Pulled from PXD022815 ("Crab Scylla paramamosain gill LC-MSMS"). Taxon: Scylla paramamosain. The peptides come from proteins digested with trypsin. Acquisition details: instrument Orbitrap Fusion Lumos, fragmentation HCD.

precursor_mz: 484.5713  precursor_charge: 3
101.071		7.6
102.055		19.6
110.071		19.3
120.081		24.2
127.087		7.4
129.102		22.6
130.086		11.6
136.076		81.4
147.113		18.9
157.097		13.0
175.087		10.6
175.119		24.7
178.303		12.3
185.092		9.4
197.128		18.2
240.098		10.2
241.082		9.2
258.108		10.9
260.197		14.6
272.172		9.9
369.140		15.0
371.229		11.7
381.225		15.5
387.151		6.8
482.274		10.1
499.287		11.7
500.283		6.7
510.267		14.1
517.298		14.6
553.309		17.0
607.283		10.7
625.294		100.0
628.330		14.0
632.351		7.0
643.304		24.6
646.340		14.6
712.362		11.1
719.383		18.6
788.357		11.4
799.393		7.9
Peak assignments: y1 +K (147.113), y2 +L (260.197), y4 +EQ (517.298), y5 +E (646.340), b5 (643.304), y1-H2O (129.102), y1-NH3 (130.086), y3-NH3 (371.229), y4-H2O (499.287), y5-H2O (628.330), b3-H2O (381.225), b4-H2O (510.267), b5-H2O (625.294), b6-H2O (788.357), a1 (102.055), int EQ-H2O (240.098), int EQ (258.108), int EEQ-H2O (369.140), int EEQ (387.151), immonium Q (101.071), immonium Y (136.076)
Candidate sequences:
1) ELREDYEEQLK (confident)
Molecular formula: C62H98N16O24
Monoisotopic mass: 1450.6940 Da
Order not fixed by the main ion series: E1-D5, E8-Q9